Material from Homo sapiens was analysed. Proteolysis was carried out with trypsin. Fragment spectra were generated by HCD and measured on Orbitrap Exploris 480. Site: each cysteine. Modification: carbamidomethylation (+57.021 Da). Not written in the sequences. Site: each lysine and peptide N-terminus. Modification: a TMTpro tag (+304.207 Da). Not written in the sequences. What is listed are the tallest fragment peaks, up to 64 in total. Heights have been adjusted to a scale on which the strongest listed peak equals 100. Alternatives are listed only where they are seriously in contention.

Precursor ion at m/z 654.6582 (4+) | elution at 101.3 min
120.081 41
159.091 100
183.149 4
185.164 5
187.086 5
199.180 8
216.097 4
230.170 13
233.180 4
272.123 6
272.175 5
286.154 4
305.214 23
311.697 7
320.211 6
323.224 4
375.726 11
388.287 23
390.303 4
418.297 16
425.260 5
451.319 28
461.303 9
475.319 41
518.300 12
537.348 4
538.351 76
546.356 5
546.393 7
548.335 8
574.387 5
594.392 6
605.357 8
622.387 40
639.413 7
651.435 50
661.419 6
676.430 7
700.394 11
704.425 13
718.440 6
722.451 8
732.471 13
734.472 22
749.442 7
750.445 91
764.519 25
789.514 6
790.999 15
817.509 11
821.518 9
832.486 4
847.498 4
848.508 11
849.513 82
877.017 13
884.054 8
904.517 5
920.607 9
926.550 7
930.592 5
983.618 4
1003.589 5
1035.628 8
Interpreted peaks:
120.081 → imm F
159.091 → imm W
272.123 → int. N(deam)GV
286.154 → int. VW
305.214 → cleaved tag
390.303 → a1
418.297 → b1
451.319 → y1
475.319 → b2
538.351 → y2
546.393 → int. LK
548.335 → int. KN(deam)
594.392 → a3
605.357 → int. KN(deam)G
622.387 → b3
651.435 → y3
661.419 → int. LKN(deam)
704.425 → int. KN(deam)GV
718.440 → int. LKN(deam)G
722.451 → a4
732.471 → int. WLK
734.472 → y8^2
750.445 → b4
764.519 → y4
790.999 → b8^2
821.518 → a5
832.486 → b5-NH3
847.498 → int. WLKN(deam)
848.508 → b9^2
849.513 → b5
877.017 → b10^2
884.054 → y10^2
920.607 → y6
926.550 → b11^2
1035.628 → y7
Possible sequences: {"LGFQVWLKN(deam)GVILSK": "99%"}
Modified residues: deamidation on N9 | Elemental formula: C106[13C]21H206N22[15N]6O29 | Calculated mass: 2614.6032 Da | Precursor mass error: +0.2 ppm | Matched intensity: 80% | Bond coverage: 13 of 14 | Protein's organism: Homo sapiens